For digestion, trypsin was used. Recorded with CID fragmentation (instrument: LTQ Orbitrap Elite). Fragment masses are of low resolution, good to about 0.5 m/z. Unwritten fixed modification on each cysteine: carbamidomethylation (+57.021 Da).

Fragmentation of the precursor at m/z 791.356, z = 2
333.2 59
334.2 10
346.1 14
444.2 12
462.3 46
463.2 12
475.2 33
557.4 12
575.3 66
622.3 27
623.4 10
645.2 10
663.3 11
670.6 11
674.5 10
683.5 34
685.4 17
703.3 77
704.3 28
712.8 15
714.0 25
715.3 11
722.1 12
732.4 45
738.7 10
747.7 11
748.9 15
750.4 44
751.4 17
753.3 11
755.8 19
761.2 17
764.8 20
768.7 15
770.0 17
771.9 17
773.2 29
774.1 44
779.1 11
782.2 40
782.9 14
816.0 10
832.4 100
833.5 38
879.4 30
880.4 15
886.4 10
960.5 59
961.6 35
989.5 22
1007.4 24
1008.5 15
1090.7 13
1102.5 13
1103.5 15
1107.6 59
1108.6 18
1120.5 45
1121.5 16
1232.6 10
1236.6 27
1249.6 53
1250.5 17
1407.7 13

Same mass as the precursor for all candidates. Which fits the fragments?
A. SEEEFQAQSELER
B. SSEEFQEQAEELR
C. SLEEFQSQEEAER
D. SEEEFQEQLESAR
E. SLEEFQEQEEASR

D, which is SEEEFQEQLESAR. Matches (b and y ions) = 12 for A, 4 for B, 3 for C, 19 for D and 6 for E.

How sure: 99%
Annotation: 333.2: y(3); 462.3: y(4); 575.3: y(5); 703.3: y(6); 832.4: y(7); 960.5: y(8); 1107.6: y(9); 1236.6: y(10); 683.5: y(11)^2; 346.1: b(3); 475.2: b(4); 622.3: b(5); 750.4: b(6); 879.4: b(7); 1007.4: b(8); 1120.5: b(9); 1249.6: b(10); 1407.7: b(12); 444.2: y(4)-H2O; 557.4: y(5)-H2O; 685.4: y(6)-H2O; 732.4: b(6)-H2O; 989.5: b(8)-H2O; 1102.5: b(9)-H2O; 1103.5: b(9)-NH3; 1232.6: b(10)-NH3; 782.2: precursor-H2O^2; 463.2: y(4)+i; 623.4: b(5)+i; 704.3: y(6)+i; 751.4: b(6)+i; 833.5: y(7)+i; 880.4: b(7)+i; 961.6: y(8)+i; 1008.5: b(8)+i; 1108.6: y(9)+i; 1121.5: b(9)+i; 1250.5: b(10)+i